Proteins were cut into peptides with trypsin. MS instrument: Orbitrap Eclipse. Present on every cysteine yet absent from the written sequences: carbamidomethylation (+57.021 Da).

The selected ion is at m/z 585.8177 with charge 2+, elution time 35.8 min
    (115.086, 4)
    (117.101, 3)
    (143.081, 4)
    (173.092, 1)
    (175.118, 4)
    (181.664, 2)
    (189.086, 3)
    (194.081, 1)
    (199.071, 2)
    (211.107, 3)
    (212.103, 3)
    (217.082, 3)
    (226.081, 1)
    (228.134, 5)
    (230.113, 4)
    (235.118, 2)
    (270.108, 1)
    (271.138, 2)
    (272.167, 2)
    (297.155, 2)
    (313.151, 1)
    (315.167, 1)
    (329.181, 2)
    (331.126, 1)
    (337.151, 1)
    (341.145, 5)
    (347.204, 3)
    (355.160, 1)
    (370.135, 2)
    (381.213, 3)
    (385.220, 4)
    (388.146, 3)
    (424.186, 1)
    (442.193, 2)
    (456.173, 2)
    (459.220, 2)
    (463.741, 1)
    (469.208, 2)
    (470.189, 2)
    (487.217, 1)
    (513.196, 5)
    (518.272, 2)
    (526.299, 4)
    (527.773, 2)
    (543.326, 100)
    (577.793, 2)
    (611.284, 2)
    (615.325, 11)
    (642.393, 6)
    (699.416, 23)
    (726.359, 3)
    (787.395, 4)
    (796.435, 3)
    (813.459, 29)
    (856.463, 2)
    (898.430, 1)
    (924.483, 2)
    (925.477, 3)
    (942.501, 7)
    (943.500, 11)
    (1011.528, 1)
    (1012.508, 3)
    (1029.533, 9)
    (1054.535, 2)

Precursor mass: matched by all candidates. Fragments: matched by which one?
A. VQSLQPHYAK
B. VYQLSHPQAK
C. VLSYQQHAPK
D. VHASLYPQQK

It is A, VQSLQPHYAK.

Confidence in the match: 0.99
Ions assigned:
211.107,b2-NH3+
228.134,b2+
297.155,b3-H2O+
315.167,b3+
381.213,y3+
463.741,y8-NH3++
518.272,y4+
527.773,y9-NH3++
615.325,y5+
726.359,y6-NH3+
856.463,y7+
943.500,y8+
1054.535,y9-NH3+
Likely also present: AASENGVPVTAR (2+), giving b2+ 143.081, y1+ 175.118, b3+ 230.113, y3+ 347.204, y5+ 543.326, y6+ 642.393, y7+ 699.416, y8+ 813.459, y9+ 942.501, y10+ 1029.533